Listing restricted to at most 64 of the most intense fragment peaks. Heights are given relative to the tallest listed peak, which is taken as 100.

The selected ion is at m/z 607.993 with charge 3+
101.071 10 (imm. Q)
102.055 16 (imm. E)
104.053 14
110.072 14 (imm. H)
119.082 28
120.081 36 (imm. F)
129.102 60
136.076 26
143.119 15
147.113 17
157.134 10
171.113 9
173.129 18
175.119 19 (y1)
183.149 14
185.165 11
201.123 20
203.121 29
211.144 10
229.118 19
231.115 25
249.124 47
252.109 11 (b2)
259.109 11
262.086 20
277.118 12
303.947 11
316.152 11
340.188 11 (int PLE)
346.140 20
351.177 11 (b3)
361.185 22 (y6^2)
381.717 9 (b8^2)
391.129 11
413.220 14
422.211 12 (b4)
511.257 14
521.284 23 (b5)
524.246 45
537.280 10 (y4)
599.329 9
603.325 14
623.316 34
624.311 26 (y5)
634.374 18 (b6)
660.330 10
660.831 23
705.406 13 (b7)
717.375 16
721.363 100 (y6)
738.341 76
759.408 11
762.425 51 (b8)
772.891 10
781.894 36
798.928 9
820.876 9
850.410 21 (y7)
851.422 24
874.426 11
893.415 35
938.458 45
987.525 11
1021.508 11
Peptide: NHVAVLAGPLEPSFQSR
Confidence in the match: very high
Chemical formula: C81H128N24O24
Theoretical neutral mass: 1820.9533 Da
Bond coverage: 12 of 16
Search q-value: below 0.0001
From protein: Transmembrane protein 236 (Tmem236, A2ARJ3)
Position in protein: 200-216
Order taken from the database: N1-H2, P9-L10, F14-S16
Looks chimeric with: EFSIDVGYER, charge 2, m/z 607.79; its peaks: b2 = 277.12, y4 = 524.25, y5 = 623.32, y6 = 738.34, y7 = 851.42, y8 = 938.46

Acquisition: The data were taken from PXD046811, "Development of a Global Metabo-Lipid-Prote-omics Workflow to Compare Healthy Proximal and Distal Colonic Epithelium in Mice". Organism of origin: Mus musculus. Recorded for this sample: genotype: wild type; health: healthy. The protease here was trypsin. Spectra were acquired by HCD fragmentation; the instrument was Q Exactive HF-X.